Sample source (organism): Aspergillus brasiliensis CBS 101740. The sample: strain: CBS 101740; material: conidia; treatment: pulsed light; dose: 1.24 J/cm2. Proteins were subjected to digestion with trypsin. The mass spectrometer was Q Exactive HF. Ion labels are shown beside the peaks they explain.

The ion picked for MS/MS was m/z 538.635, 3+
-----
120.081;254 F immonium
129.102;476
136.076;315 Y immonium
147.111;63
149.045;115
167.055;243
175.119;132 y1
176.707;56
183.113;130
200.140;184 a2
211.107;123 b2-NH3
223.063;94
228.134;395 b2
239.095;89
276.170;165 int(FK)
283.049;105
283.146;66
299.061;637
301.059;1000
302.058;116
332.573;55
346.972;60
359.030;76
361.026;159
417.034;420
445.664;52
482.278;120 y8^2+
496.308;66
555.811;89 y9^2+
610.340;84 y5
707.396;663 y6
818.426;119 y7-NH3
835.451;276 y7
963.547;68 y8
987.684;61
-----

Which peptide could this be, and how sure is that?
LNLYFKQPNLHAR
Est. probability: 99%

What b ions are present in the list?
b2.